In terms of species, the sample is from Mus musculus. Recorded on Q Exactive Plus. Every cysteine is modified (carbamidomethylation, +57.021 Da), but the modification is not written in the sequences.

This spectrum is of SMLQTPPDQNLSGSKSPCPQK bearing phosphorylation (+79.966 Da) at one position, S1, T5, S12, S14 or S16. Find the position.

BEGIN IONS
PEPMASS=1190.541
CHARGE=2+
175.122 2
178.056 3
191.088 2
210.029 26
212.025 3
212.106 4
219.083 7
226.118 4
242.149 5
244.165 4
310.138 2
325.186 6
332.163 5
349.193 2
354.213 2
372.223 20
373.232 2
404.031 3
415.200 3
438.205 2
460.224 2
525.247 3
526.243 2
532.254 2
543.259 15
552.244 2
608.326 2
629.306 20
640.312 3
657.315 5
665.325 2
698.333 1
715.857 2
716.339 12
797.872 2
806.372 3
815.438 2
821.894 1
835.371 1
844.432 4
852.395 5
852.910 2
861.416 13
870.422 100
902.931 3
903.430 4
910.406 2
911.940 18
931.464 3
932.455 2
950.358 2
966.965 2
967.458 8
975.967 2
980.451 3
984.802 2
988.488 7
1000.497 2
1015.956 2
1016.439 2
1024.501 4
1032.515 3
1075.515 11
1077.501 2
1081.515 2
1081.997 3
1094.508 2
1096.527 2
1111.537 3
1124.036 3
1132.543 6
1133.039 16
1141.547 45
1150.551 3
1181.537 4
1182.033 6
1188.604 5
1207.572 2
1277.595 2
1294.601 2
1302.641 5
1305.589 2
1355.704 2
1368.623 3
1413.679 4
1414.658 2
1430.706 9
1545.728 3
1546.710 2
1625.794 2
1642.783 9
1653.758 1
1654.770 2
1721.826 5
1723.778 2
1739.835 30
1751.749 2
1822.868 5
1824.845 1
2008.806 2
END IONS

T5 is the site: SMLQT[+79.9663]PPDQNLSGSKSPCPQK. What is seen for b_2 at 219.083, b_3 at 332.163 and b_4 at 460.224 fits T5 and does not fit S1. y_10 at 1075.515, y_13 at 1430.706 and y_16 at 1739.835 will fit T5 but will not fit S12. A fit to y_10 at 1075.515, y_13 at 1430.706 and y_16 at 1739.835 is obtained with T5 and not with S14.

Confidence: 0.99
Peak assignments:
191.09: a_2
219.08: b_2
226.12: internal-PQ
242.15: internal-LQ
310.14: internal-PPD
332.16: b_3
354.21: y_3-H2O
372.22: y_3
373.23: y_3+i
460.22: b_4
532.25: y_4
543.26: b_5-H3PO4
552.24: internal-PPDQN
629.31: y_5
640.31: b_6-H3PO4
665.33: internal-PPDQNL
698.33: y_6-H2O
715.86: y_13^2
716.34: y_6
821.89: y_15^2
844.43: y_7
852.40: b_8-H3PO4
861.42: y_16-H2O^2
870.42: y_16^2
911.94: y_17-H3PO4^2
931.46: y_8
932.46: y_8+i
950.36: b_8
975.97: y_18-H3PO4^2
980.45: b_9-H3PO4
988.49: y_9
1015.96: y_18-H2O^2
1016.44: y_18-NH3^2
1032.52: y_19-H3PO4^2
1075.52: y_10
1141.55: p-H3PO4^2
1181.54: p-H2O^2
1182.03: p-NH3^2
1188.60: y_11
1207.57: b_11-H3PO4
1294.60: b_12-H3PO4
1302.64: y_12
1413.68: y_13-NH3
1430.71: y_13
1545.73: y_14
1546.71: y_14+i
1642.78: y_15
1721.83: y_16-H2O
1723.78: a_16
1739.84: y_16
1751.75: b_16
1822.87: y_17-H3PO4